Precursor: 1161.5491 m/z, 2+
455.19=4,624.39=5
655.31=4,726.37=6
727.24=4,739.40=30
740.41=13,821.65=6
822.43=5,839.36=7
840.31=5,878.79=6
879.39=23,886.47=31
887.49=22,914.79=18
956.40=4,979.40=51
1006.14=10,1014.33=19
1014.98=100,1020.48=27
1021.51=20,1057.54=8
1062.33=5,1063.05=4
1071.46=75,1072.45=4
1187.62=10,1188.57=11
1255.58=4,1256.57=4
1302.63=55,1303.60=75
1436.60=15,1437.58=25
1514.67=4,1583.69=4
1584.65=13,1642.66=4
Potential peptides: {"(+229.16)-GSIHDFPGFDPNQDAEALY": 0.99}
Modifications: a TMT 6/10/11-plex tag on the N-terminus; Matched intensity: 55%; Cleavages seen: 10 of 18; Organism: Homo sapiens; Specificity: one end was not made by the enzyme; Residues the ladder does not order: G1-H4, P7-F9, P11-Q13, A15-E16
Peak labels: 624.39 (b4) | 739.40 (b5) | 740.41 (b5 13C) | 821.65 (b13 2+) | 879.39 (b14 2+) | 886.47 (b6) | 887.49 (b6 13C) | 979.40 (b16 2+) | 1014.33 (b17 2+) | 1020.48 (y9) | 1021.51 (y9 13C) | 1071.46 (b18 2+) | 1187.62 (b9) | 1302.63 (b10) | 1436.60 (y13) | 1583.69 (y14)

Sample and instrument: Organism(s): Homo sapiens. Conditions of this sample: run type: fraction series; strain: Jurkat; material: cells; health: T-cell acute lymphoblastic leukemia cell line; time: 4 hours; tmt channels: vehicle (DMSO) x3, ALV1 1 µM, ALV2 1 µM; fraction: 5. Protein cleavage by trypsin. Instrument used: Orbitrap Fusion Lumos. Fragmentation used: CID. Expect fragment mass errors of up to 0.5 m/z.